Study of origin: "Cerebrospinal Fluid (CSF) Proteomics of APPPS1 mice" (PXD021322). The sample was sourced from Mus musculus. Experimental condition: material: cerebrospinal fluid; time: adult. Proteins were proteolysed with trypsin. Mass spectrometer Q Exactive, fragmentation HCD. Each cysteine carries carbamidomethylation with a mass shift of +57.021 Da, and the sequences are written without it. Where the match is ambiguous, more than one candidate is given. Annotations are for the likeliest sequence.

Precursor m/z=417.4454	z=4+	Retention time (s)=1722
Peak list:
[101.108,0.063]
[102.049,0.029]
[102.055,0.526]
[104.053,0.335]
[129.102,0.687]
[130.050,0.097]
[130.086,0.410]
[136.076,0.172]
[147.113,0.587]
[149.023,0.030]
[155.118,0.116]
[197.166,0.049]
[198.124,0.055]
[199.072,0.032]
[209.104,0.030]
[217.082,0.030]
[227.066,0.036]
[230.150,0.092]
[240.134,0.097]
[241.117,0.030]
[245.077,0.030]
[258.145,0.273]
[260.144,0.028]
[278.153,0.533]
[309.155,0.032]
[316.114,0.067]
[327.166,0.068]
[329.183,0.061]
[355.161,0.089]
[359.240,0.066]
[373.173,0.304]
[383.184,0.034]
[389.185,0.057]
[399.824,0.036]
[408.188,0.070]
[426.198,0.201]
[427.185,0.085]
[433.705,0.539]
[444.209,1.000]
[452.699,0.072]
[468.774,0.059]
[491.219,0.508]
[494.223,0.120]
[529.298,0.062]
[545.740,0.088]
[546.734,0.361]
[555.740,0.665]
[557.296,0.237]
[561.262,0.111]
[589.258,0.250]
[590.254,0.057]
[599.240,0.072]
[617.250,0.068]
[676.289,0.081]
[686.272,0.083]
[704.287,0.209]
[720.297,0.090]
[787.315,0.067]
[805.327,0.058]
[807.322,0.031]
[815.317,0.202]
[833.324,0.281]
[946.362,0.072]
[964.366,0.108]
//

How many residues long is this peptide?
Residue count: 14.

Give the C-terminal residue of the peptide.
That is lysine (K).

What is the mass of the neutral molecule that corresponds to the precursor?
It is 1665.752 Da, since (m/z − 1.00728) × 4 gives that value.

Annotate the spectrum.
y1 at 147.11, y2 at 278.15, y4 at 494.22, y6++ at 383.18, y7++ at 433.71, y8++ at 491.22, y9++ at 555.74, b2 at 258.15, b3 at 373.17, b4 at 444.21, b5 at 557.30, y1-H2O at 129.10, y1-NH3 at 130.09, y2-H2O at 260.14, y3-H2O at 389.19, y9-H2O++ at 546.73, b2-H2O at 240.13, b2-NH3 at 241.12, b3-H2O at 355.16, b4-H2O at 426.20, b4-NH3 at 427.19, a1 at 101.11, a2 at 230.15, a5 at 529.30, internal DT-H2O at 199.07, internal DT at 217.08, internal ED-H2O at 227.07, internal ED at 245.08, internal EDA at 316.11, imm(E) at 102.06, imm(M) at 104.05

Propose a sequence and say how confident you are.
KEDALEDTRDSEMK, almost certain, 99%